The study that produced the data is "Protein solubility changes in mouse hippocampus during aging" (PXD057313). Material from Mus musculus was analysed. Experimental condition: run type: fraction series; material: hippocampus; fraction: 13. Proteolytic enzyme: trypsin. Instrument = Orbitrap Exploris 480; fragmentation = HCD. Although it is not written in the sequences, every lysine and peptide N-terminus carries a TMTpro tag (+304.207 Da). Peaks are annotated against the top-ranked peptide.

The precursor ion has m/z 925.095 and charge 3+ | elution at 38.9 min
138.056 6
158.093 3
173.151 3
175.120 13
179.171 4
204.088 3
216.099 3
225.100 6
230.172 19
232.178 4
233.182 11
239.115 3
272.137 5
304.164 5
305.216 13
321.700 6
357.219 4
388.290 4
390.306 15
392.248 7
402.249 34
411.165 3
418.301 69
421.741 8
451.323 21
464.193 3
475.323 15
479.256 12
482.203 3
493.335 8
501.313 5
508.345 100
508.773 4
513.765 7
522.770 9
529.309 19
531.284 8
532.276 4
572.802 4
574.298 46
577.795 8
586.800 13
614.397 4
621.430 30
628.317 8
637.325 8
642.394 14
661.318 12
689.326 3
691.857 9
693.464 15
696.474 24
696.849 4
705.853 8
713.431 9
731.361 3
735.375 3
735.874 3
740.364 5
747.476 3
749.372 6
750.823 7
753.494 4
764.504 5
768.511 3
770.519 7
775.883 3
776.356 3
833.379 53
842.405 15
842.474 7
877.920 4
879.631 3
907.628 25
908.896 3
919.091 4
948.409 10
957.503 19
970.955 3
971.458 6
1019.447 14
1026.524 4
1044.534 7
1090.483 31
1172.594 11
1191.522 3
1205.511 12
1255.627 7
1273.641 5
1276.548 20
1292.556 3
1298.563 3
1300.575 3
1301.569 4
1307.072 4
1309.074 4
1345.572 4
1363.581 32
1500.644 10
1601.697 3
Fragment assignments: y1 (175.120), y3 (402.249), y5 (574.298), y6 (689.326), y7 (776.356), y8 (833.379), y9 (948.409), y10 (1019.447), y11 (1090.483), y12 (1205.511), y13 (1276.548), y14 (1363.581), y15 (1500.644), y15^2 (750.823), y16 (1601.697), y18^2 (908.896), y23^2 (1191.522), b1 (392.248), b2 (529.309), b3 (642.394), b3^2 (321.700), b4 (713.431), b4^2 (357.219), b5 (842.474), b5^2 (421.741), b6 (957.503), b6^2 (479.256), b7 (1044.534), b7^2 (522.770), b8 (1172.594), b8^2 (586.800), b9 (1273.641), b9^2 (637.325), b10^2 (705.853), b11^2 (749.372), b13^2 (842.405), b14^2 (877.920), b16^2 (970.955), y1-NH3 (158.093), y2-NH3 (272.137), y14-H2O (1345.572), b7-H2O (1026.524), b7-H2O^2 (513.765), b8-H2O^2 (577.795), b9-H2O (1255.627), b9-H2O^2 (628.317), b10-H2O^2 (696.849), b11-H2O^2 (740.364), b12-H2O^2 (775.883), a2 (501.313), a3 (614.397), precursor-H2O^3 (919.091), internal-SQ (216.099), internal-HS (225.100), internal-TH (239.115), internal-HSAD (411.165), whole tag (305.216), b16^2 13C (971.458)
Sequence: SHLAEDSQTHSADAADGSDGDLNR (confident)
PTMs: only the fixed ones | Chemical formula: C104[13C]7H174N34[15N]2O47 | Bonds covered: 21 of 23 | From protein: Ankyrin-2 (Ank2, Q8C8R3) | Species: Mus musculus | Stretches of unproven order: G20-D21, L22-N23